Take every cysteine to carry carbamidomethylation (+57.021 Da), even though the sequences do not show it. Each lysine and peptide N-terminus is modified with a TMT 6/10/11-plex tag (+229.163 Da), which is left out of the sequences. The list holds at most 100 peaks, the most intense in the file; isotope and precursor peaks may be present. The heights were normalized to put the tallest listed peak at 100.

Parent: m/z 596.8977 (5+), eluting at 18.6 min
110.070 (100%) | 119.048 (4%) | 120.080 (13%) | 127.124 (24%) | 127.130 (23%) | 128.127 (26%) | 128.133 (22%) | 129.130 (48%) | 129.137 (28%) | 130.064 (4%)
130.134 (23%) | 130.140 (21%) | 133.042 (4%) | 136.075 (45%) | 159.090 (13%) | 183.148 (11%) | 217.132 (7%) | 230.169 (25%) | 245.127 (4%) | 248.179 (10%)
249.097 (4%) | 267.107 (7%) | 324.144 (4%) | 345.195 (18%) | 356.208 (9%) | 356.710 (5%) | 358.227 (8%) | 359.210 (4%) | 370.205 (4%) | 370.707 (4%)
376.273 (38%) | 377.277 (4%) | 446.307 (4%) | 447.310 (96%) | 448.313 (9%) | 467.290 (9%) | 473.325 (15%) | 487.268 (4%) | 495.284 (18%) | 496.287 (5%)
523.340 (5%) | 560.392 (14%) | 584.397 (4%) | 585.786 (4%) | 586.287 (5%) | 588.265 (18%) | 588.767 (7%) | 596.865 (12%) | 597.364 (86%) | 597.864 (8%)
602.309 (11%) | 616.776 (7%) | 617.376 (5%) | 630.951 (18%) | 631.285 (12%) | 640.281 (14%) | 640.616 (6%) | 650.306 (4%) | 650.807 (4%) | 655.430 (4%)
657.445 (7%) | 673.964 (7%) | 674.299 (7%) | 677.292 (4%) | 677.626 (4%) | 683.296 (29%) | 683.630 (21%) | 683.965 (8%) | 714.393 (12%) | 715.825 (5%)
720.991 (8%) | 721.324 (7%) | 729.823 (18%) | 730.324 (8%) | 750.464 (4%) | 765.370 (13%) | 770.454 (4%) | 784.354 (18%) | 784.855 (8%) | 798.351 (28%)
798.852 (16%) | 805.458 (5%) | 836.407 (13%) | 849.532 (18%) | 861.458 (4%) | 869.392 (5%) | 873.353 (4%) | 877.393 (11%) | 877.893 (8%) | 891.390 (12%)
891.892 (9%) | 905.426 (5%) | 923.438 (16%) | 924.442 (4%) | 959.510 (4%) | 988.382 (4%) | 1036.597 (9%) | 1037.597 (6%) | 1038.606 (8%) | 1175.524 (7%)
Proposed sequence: EWGYASHN[Deamidated]GPEHWHELYPIAK - 0.99
PTMs: deamidation on N8 | Elemental formula: C134[13C]8H196N32[15N]2O37 | Theoretical neutral mass: 2979.4710 Da | Mass error: -6.3 ppm | Share of listed intensity explained: 64% | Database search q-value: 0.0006 | Observed mass: 2979.452 Da | Stretches of unproven order: W2-G3, H7-N8, P10-E11
Peak assignments: 110.070 is H immonium; 127.124 is reporter ion; 127.130 is reporter ion; 128.127 is reporter ion; 128.133 is reporter ion; 129.130 is reporter ion; 129.137 is reporter ion; 130.134 is reporter ion; 130.140 is reporter ion; 136.075 is Y immonium; 159.090 is W immonium; 230.169 is cleaved tag; 249.097 is int. EH-H2O; 267.107 is int. EH; 324.144 is int. HW; 359.210 is b1; 376.273 is y1; 377.277 is y1 13C; 447.310 is y2; 448.313 is y2 13C; 560.392 is y3; 588.265 is b8++; 588.767 is b8++ 13C; 602.309 is b3; 616.776 is b9++; 640.281 is b14+++; 640.616 is b14+++ 13C; 657.445 is y4; 683.296 is b15+++; 683.630 is b15+++ 13C; 683.965 is b15+++ 13C2; 720.991 is b16+++; 721.324 is b16+++ 13C; 729.823 is b11++; 730.324 is b11++ 13C; 765.370 is b4; 798.351 is b12++; 798.852 is b12++ 13C; 836.407 is b5; 891.390 is b13++; 891.892 is b13++ 13C; 905.426 is b6-H2O; 923.438 is b6; 924.442 is b6 13C; 1175.524 is b8

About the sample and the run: Peptides were produced with trypsin as the protease. Fragmentation: HCD.